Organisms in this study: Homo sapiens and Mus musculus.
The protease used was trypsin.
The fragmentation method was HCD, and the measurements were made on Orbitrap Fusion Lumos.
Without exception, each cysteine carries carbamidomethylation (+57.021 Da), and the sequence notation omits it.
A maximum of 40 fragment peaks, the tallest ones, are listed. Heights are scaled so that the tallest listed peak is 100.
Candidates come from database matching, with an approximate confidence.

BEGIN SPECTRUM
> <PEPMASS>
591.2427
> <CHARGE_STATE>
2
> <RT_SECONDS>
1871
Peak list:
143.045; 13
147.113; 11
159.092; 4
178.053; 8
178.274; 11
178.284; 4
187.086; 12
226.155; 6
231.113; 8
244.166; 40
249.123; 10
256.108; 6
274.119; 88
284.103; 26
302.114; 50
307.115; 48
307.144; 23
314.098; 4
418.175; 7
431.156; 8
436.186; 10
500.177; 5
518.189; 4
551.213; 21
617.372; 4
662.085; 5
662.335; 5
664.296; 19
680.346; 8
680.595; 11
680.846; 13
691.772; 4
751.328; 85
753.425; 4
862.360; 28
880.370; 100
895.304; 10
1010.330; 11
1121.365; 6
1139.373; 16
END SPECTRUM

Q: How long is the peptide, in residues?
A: The peptide is 9 residues long.

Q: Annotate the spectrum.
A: 147.11 [y1], 159.09 [Imm-W], 274.12 [a2], 284.10 [b2-H2O], 302.11 [b2], 307.14 [y2], 418.18 [y3-H2O], 431.16 [b3], 436.19 [y3], 500.18 [b4-H2O], 518.19 [b4], 551.21 [y4], 664.30 [y5], 751.33 [y6], 862.36 [y7-H2O], 880.37 [y7]

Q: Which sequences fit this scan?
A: DWESLDECK (prob. 0.99)